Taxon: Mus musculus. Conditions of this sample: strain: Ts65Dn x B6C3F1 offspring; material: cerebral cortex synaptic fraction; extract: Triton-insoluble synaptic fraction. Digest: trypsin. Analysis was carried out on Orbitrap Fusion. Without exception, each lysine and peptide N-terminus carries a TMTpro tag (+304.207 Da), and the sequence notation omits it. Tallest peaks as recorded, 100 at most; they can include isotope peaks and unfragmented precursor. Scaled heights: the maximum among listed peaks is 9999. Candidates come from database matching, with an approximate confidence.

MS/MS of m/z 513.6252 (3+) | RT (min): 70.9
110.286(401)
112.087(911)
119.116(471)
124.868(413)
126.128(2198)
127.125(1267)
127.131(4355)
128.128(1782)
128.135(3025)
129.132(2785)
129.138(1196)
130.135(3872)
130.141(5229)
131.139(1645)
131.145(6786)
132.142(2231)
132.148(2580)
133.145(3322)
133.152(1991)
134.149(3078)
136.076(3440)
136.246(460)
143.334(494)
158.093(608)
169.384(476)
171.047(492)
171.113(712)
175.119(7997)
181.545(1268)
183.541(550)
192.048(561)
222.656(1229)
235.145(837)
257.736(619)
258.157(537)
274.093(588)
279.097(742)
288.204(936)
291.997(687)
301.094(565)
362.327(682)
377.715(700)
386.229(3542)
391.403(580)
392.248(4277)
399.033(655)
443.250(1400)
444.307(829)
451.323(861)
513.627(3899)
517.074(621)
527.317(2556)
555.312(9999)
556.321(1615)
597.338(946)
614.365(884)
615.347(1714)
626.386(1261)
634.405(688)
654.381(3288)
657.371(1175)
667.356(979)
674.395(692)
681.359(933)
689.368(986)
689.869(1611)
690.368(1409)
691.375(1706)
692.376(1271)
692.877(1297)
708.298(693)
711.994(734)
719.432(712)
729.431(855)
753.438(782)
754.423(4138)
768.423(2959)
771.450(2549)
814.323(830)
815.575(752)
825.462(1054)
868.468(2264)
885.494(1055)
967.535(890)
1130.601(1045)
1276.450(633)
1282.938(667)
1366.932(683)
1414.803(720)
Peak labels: 175.12 y1+ +R, 444.31 y3+ +LR, 222.66 y3++, 674.40 y5+ +TE, 771.45 y6+ +P, 386.23 y6++, 885.49 y7+ +N, 443.25 y7++, 392.25 b1+ +S, 555.31 b2+ +Y, 654.38 b3+ +V, 768.42 b4+ +N, 158.09 y1-NH3+, 657.37 y5-NH3+, 753.44 y6-H2O+, 754.42 y6-NH3+, 377.72 y6-NH3++, 868.47 y7-NH3+, 967.54 y8-NH3+, 1130.60 y9-NH3+, 527.32 a2+, 626.39 a3+, 513.63 prec+++, 597.34 int(PTELR), 112.09 imm. R-NH3, 136.08 imm. Y, 126.13 tag reporter, 127.13 tag reporter, 127.13 tag reporter, 128.13 tag reporter, 128.14 tag reporter, 129.13 tag reporter, 129.14 tag reporter, 130.14 tag reporter, 130.14 tag reporter, 131.14 tag reporter, 131.15 tag reporter, 132.14 tag reporter, 132.15 tag reporter, 133.15 tag reporter, 133.15 tag reporter, 134.15 tag reporter
Assignment: SYVNPTELRR
Probability: 0.99
Runners-up: none close
Molecular formula: C61[13C]7H112N18[15N]2O20
Theoretical neutral mass: 1537.8537 Da
Intensity explained: 74%
Cleavages seen: 7 of 9
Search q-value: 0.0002
Protein: Ral GTPase-activating protein subunit beta (Ralgapb, Q8BQZ4)
Position in protein: 593-602
Order taken from the database: T6-E7, L8-R9